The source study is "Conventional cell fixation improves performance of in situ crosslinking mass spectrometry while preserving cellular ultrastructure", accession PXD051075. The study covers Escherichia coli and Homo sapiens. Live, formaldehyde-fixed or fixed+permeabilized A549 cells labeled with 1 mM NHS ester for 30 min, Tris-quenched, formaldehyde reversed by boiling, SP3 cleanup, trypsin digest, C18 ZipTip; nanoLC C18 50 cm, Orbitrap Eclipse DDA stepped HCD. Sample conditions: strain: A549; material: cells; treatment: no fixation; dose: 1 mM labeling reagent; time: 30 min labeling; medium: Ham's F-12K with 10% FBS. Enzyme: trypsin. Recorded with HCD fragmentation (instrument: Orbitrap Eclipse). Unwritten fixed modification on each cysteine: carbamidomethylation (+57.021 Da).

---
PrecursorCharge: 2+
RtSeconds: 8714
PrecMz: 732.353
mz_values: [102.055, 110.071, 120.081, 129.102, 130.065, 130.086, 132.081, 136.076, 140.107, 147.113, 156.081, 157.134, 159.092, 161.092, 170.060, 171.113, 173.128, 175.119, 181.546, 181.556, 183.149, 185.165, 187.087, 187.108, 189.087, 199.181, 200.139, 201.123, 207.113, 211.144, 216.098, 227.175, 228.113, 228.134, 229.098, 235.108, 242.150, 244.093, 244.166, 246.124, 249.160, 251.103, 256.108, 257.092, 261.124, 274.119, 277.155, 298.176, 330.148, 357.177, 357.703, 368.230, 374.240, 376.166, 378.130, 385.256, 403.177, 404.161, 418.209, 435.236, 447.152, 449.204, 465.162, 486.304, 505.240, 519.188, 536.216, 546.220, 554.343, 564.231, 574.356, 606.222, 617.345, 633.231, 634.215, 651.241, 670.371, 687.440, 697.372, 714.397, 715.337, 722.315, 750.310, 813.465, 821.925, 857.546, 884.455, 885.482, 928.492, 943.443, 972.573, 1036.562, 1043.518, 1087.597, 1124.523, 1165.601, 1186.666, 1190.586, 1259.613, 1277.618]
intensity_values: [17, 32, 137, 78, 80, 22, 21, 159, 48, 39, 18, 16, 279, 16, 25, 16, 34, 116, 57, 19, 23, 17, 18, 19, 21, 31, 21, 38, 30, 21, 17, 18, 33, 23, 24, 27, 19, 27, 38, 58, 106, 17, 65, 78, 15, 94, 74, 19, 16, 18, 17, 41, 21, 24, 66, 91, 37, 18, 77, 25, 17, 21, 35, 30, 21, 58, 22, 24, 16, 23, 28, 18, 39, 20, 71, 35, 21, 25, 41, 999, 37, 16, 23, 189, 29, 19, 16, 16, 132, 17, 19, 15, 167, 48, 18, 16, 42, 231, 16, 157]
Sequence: WSFDDVPMTPLR
Match probability: 99%
Mods: none; Formula: C67H98N16O19S; Theoretical neutral mass: 1462.6915 Da; Explained intensity: 60%; Bond coverage: 10 of 11; Neutral mass: 1462.691 Da; Order not shown by the fragments: P10-L11
Assigned peaks: [(714.397, "y6"), (159.092, "imm(W)"), (1190.586, "y10"), (813.465, "y7"), (1043.518, "y9"), (1277.618, "y11"), (120.081, "imm(F)"), (928.492, "y8"), (175.119, "y1"), (274.119, "b2"), (385.256, "y3"), (378.130, "FDD internal"), (256.108, "b2-H2O"), (246.124, "a2"), (697.372, "y6-NH3"), (368.230, "y3-NH3"), (617.345, "y5"), (403.177, "b3-H2O"), (465.162, "SFDD internal"), (651.241, "b5"), (486.304, "y4"), (207.113, "SF-CO internal"), (235.108, "SF internal"), (229.098, "PM internal"), (750.310, "b6"), (183.149, "PL-CO internal"), (536.216, "b4"), (211.144, "PL internal"), (633.231, "b5-H2O"), (357.703, "y6++"), (722.315, "a6"), (330.148, "PMT internal"), (1259.613, "y11-H2O")]